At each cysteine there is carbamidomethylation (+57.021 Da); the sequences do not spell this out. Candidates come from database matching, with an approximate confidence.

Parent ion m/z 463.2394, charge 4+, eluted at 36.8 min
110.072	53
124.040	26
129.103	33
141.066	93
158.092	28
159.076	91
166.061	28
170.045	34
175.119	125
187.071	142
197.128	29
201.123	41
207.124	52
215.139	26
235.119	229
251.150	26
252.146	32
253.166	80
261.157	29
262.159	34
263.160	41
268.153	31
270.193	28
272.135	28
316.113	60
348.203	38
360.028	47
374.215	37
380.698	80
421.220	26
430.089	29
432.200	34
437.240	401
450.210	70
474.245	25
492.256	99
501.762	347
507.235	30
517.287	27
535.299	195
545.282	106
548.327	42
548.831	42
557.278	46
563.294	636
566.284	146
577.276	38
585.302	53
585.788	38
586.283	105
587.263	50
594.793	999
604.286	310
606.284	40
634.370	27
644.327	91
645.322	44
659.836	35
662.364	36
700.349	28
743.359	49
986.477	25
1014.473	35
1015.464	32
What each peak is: Imm-H = 110.072 | y(1)-NH3 = 158.092 | internal GE-CO = 159.076 | y(1) = 175.119 | internal GE = 187.071 | internal LS = 201.123 | a(2) = 207.124 | b(2) = 235.119 | internal HL = 251.150 | internal IR = 270.193 | y(2)-NH3 = 272.135 | internal GEE = 316.113 | b(3) = 348.203 | y(6)²⁺ = 380.698 | y(7)²⁺ = 437.240 | b(5)-H2O = 474.245 | b(5) = 492.256 | y(8)²⁺ = 501.762 | y(4) = 507.235 | a(6) = 535.299 | b(6)-H2O = 545.282 | y(9)-H2O²⁺ = 557.278 | b(6) = 563.294 | y(9)²⁺ = 566.284 | y(10)-H2O²⁺ = 585.788 | y(5)-H2O = 586.283 | y(5)-NH3 = 587.263 | y(10)²⁺ = 594.793 | y(5) = 604.286 | a(7) = 634.370 | y(11)²⁺ = 644.327 | b(7) = 662.364 | y(6)-NH3 = 743.359
Matches:
1) PHLSGAVGEEIRPSMNR 99%
Theoretical neutral mass: 1848.9265 Da; Backbone bonds with an ion: 12 of 16; Source protein: GRB2-related adapter protein 2 (GRAP2, O75791); Protein's organism: Homo sapiens; Measured neutral mass: 1848.928 Da

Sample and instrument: In terms of species, the sample is from Homo sapiens. Fragmentation was done with HCD.